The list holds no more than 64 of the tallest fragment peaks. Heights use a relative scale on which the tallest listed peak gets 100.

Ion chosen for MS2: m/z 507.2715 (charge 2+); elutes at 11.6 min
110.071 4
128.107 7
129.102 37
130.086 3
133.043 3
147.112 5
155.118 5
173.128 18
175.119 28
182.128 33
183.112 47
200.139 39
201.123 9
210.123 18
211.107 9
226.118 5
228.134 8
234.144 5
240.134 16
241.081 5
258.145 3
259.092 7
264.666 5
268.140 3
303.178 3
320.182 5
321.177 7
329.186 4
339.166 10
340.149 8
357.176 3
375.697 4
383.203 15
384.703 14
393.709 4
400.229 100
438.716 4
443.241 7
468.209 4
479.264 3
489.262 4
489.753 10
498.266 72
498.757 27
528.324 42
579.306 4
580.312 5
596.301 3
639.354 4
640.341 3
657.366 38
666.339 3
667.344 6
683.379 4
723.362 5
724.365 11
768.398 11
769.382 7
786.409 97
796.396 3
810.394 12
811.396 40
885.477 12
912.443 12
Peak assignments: 175.119 (y1), 200.139 (a2), 210.123 (b2-18), 211.107 (b2-17), 226.118 (int. PQ), 228.134 (b2), 240.134 (int. EK-18), 241.081 (int. EE-18), 258.145 (int. EK), 259.092 (int. EE), 264.666 (y4^2), 303.178 (y2), 320.182 (y5-18^2), 329.186 (y5^2), 339.166 (b3-18), 340.149 (b3-17), 357.176 (b3), 383.203 (y3-17), 384.703 (y6-18^2), 393.709 (y6^2), 400.229 (y3), 443.241 (y7^2), 468.209 (b4-18), 498.266 (prec-18^2), 498.757 (prec-17^2), 528.324 (y4), 596.301 (b5-18), 639.354 (y5-18), 640.341 (y5-17), 657.366 (y5), 768.398 (y6-18), 769.382 (y6-17), 786.409 (y6), 885.477 (y7)
Putative peptide: QVEEKPQR
Chance of being right: 99%
Not ruled out: -
Chemical formula: C42H72N14O15; Monoisotopic mass: 1012.5302 Da; Precursor mass error: -1.7 ppm; Share of listed intensity explained: 67%; Bonds covered: 7 of 7; Protein's organism: Homo sapiens; Residues the ladder does not order: none

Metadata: Species: Homo sapiens. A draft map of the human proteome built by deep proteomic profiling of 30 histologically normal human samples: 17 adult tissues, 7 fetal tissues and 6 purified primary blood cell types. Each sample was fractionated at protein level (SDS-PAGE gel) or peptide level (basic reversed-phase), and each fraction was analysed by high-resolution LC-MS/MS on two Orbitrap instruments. Sample details: clinical group: histologically normal; time: adult; material: ovary; extract: SDS-PAGE gel protein fractionation; method: gel fractionation, LTQ Orbitrap Elite; fraction: 05. Digestion of the proteins employed trypsin. Fragmentation mode: HCD.